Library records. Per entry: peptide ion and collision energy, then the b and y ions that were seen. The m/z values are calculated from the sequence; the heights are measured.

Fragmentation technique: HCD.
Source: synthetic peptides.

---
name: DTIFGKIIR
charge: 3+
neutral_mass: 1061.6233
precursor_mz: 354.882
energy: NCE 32
Mz: [175.1190, 217.0819, 288.2030, 293.7054, 367.2396, 401.2871, 529.3820, 586.4035, 733.4719]
ab: [52, 8, 35, 16, 39, 65, 16, 100, 51]
ann: ["y_1+", "b_2+", "y_2+", "y_5++", "y_6++", "y_3+", "y_4+", "y_5+", "y_6+"]

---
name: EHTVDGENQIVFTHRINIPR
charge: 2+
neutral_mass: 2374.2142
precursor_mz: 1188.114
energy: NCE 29
Mz: [175.1190, 267.1088, 272.1717, 368.1565, 499.2987, 582.2518, 612.3828, 747.4386, 804.4601, 897.4921, 955.0056, 1004.5398, 1010.4174, 1052.5321, 1055.0636, 1101.0586, 1123.5930, 1222.5698, 1252.7273]
ab: [1, 1, 4, 1, 1, 2, 2, 1, 8, 100, 2, 1, 1, 3, 3, 1, 17, 1, 1]
ann: ["y_1+", "b_2+", "y_2+", "b_3+", "y_4+", "b_5+", "y_5+", "y_12++", "y_13++", "y_15++", "y_16++", "y_17++", "b_9+", "b_18++", "y_18++", "b_19++", "y_19++", "b_11+", "y_10+"]

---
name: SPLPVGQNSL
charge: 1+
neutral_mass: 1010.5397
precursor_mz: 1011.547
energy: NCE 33
Mz: [132.1019, 185.0921, 219.1339, 298.1761, 333.1768, 395.2289, 461.2354, 494.2973, 518.2569, 551.3188, 617.3253, 679.3774, 714.3781, 793.4203, 827.4622, 880.4523, 924.5149]
ab: [1, 16, 3, 26, 11, 27, 3, 15, 8, 5, 4, 9, 100, 4, 7, 2, 2]
ann: ["y_1+", "b_2+", "y_2+", "b_3+", "y_3+", "b_4+", "y_4+", "b_5+", "y_5+", "b_6+", "y_6+", "b_7+", "y_7+", "b_8+", "y_8+", "b_9+", "y_9+"]

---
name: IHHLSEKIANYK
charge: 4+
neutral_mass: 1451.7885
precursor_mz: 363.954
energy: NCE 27
Mz: [147.1128, 194.6082, 248.1317, 251.1503, 294.6663, 304.6738, 310.1761, 343.8662, 355.8695, 359.1876, 368.7213, 388.2092, 401.5558, 423.2350, 424.2191, 433.2425, 436.2349, 447.2421, 476.7585, 479.7771, 495.2562, 501.2932, 515.2957, 533.3006, 601.8300, 608.3402, 717.3679, 736.4352, 845.4628, 865.4778, 952.5098, 1065.5939]
ab: [15, 4, 1, 24, 3, 4, 21, 1, 1, 1, 8, 35, 10, 14, 19, 3, 2, 100, 25, 3, 59, 5, 3, 10, 17, 35, 4, 9, 1, 2, 4, 1]
ann: ["y_1+", "b_3++", "y_4++", "b_2+", "b_5++", "y_5++", "y_2+", "b_9+++", "y_9+++", "b_6++", "y_6++", "b_3+", "y_10+++", "b_7++", "y_3+", "y_7++", "b_11+++", "y_11+++", "y_8++", "b_8++", "y_4+", "b_4+", "b_9++", "y_9++", "y_10++", "y_5+", "b_6+", "y_6+", "b_7+", "y_7+", "y_8+", "y_9+"]

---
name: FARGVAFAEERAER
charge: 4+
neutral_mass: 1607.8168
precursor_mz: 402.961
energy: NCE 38
Mz: [175.1190, 188.1106, 216.6213, 219.1128, 266.1535, 266.1555, 304.1616, 330.6748, 375.1987, 375.2083, 395.1961, 410.7269, 430.7147, 432.2354, 464.2444, 487.9234, 504.2489, 531.2997, 531.3038, 539.7675, 539.7695, 589.3016, 602.3409, 617.8124, 617.8200, 653.3386, 660.3423, 749.4093, 789.3849, 860.4221, 1078.5276, 1078.5316]
ab: [83, 3, 2, 29, 35, 35, 11, 95, 40, 40, 26, 1, 100, 23, 4, 28, 54, 26, 26, 23, 23, 2, 30, 11, 11, 3, 1, 2, 1, 2, 1, 1]
ann: ["y_1+", "b_3++", "b_4++", "b_2+", "y_4++", "b_5++", "y_2+", "y_5++", "y_3+", "b_7++", "y_6++", "b_8++", "y_7++", "b_4+", "y_12+++", "y_13+++", "y_8++", "y_4+", "b_5+", "y_9++", "b_10++", "y_10++", "b_6+", "y_11++", "b_11++", "b_12++", "y_5+", "b_7+", "y_6+", "y_7+", "y_9+", "b_10+"]

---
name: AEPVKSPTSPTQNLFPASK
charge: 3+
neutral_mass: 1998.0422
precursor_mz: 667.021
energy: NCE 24
Mz: [147.1128, 201.0870, 234.1448, 298.1397, 305.1819, 331.6972, 388.7187, 397.2082, 402.2347, 452.7480, 497.7638, 503.2718, 548.2877, 549.3031, 551.7982, 595.3142, 612.3170, 612.3351, 662.3872, 669.3384, 694.3644, 725.8804, 737.8804, 776.4301, 799.4147, 801.9279, 810.4356, 851.4622, 897.4677, 899.9885, 904.4887, 1005.5364, 1095.5681, 1102.5891, 1189.6212, 1387.7216, 1474.7537]
ab: [4, 53, 5, 2, 2, 1, 3, 3, 44, 7, 1, 7, 2, 31, 53, 12, 5, 5, 14, 7, 2, 8, 5, 26, 5, 8, 4, 3, 18, 100, 14, 8, 3, 6, 1, 2, 1]
ann: ["y_1+", "b_2+", "y_2+", "b_3+", "y_3+", "y_6++", "y_7++", "b_4+", "y_4+", "y_8++", "b_10++", "y_9++", "b_11++", "y_5+", "y_10++", "y_11++", "b_12++", "b_6+", "y_6+", "b_13++", "y_13++", "b_14++", "y_14++", "y_7+", "b_15++", "y_15++", "b_8+", "y_16++", "b_9+", "y_17++", "y_8+", "y_9+", "b_11+", "y_10+", "y_11+", "y_13+", "y_14+"]

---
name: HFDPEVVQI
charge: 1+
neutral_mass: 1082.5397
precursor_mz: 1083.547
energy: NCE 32
Mz: [260.1605, 285.1346, 359.2289, 400.1616, 497.2143, 626.2569, 684.3926, 725.3253, 824.3937, 952.4523]
ab: [9, 52, 6, 100, 4, 42, 31, 73, 63, 29]
ann: ["y_2+", "b_2+", "y_3+", "b_3+", "b_4+", "b_5+", "y_6+", "b_6+", "b_7+", "b_8+"]

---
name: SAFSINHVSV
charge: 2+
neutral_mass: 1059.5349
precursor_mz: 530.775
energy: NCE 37
Mz: [118.0863, 159.0764, 205.1183, 304.1867, 306.1448, 393.1768, 441.2456, 506.2609, 555.2885, 620.3038, 668.3726, 755.4046, 757.3628, 902.4730]
ab: [16, 100, 30, 7, 21, 14, 63, 12, 50, 15, 36, 89, 9, 32]
ann: ["y_1+", "b_2+", "y_2+", "y_3+", "b_3+", "b_4+", "y_4+", "b_5+", "y_5+", "b_6+", "y_6+", "y_7+", "b_7+", "y_8+"]

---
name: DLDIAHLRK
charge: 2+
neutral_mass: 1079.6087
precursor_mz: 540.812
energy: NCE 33
Mz: [147.1128, 229.1183, 277.1821, 303.2139, 312.7007, 344.1452, 369.2427, 416.2980, 426.7561, 457.2293, 467.7589, 483.2982, 528.2664, 553.3569, 624.3940, 665.3253, 737.4781, 778.4094, 852.5050]
ab: [23, 53, 8, 11, 10, 100, 42, 17, 53, 12, 9, 35, 7, 59, 94, 7, 30, 4, 49]
ann: ["y_1+", "b_2+", "y_4++", "y_2+", "y_5++", "b_3+", "y_6++", "y_3+", "y_7++", "b_4+", "b_8++", "y_8++", "b_5+", "y_4+", "y_5+", "b_6+", "y_6+", "b_7+", "y_7+"]

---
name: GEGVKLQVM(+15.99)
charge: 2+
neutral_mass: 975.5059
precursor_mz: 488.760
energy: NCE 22
Mz: [166.0532, 187.0713, 244.0928, 265.1216, 343.1612, 356.7030, 367.2175, 393.1802, 395.7282, 406.2372, 460.2495, 506.2643, 584.3402, 634.3593, 712.3988, 733.4277, 790.4492, 811.4672]
ab: [100, 54, 13, 44, 18, 3, 1, 5, 11, 3, 3, 8, 6, 47, 37, 7, 82, 72]
ann: ["y_1+", "b_2+", "b_3+", "y_2+", "b_4+", "b_7++", "y_6++", "y_3+", "y_7++", "b_8++", "y_8++", "y_4+", "b_6+", "y_5+", "b_7+", "y_6+", "y_7+", "b_8+"]